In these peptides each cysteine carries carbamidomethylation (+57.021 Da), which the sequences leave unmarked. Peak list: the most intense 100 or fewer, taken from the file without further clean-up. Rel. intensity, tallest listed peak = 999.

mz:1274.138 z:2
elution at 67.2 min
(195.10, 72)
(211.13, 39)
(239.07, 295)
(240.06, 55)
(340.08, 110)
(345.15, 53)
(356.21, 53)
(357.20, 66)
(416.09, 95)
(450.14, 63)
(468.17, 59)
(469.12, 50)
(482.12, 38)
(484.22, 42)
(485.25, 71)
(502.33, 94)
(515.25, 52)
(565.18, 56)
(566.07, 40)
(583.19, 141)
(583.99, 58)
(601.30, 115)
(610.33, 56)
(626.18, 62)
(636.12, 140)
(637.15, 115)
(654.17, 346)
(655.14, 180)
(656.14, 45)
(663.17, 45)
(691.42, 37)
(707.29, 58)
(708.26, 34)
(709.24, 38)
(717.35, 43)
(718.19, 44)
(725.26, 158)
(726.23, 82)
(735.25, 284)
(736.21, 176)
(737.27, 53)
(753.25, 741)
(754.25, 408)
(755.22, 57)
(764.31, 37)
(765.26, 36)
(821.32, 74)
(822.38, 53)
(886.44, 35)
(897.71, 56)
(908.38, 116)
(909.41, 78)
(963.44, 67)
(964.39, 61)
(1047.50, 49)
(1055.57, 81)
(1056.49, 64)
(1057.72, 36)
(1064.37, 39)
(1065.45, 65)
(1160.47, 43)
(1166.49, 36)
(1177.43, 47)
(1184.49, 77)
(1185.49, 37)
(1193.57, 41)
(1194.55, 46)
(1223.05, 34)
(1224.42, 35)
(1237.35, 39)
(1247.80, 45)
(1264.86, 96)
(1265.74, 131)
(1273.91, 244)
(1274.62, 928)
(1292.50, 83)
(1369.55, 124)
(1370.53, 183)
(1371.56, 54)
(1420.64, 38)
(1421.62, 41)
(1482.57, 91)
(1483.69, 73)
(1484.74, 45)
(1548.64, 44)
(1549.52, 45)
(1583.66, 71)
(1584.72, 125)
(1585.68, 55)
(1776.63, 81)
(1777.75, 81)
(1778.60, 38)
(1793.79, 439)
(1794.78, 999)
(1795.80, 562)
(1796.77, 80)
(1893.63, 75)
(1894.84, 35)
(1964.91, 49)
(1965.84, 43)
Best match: THTQDAVPLTLGQ(+0.98)EFSGYVQQVK [0.80]
Ion assignments:
211.13: a2+
239.07: b2+
340.08: b3+
356.21: y3-H2O+
357.20: y3-NH3+
450.14: b4-H2O+
468.17: b4+
484.22: y4-H2O+
485.25: y4-NH3+
502.33: y4+
565.18: b5-H2O+
583.19: b5+
601.30: y5+
626.18: a6+
636.12: b6-H2O+
654.17: b6+
655.14: b6+ isotope
725.26: a7+
735.25: b7-H2O+
753.25: b7+
754.25: b7+ isotope
764.31: y6+
821.32: y7+
908.38: y8+
909.41: y8+ isotope
963.44: b9+
1047.50: b10-NH3+
1055.57: y9+
1056.49: y9+ isotope
1064.37: b10+
1160.47: b11-NH3+
1166.49: y10-H2O+
1177.43: b11+
1184.49: y10+
1185.49: y10+ isotope
1264.86: parent-H2O++
1370.53: y12+
1371.56: y12+ isotope
1584.72: y14+
1585.68: y14+ isotope
1794.78: y16+
1795.80: y16+ isotope
1964.91: y18+
1965.84: y18+ isotope

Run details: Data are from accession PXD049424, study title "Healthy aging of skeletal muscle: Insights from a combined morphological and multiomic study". This sample is of Homo sapiens origin. The sample was digested using trypsin. Spectra were acquired by HCD fragmentation; the instrument was Orbitrap Fusion Lumos. Fragment m/z values are accurate only to about 0.5.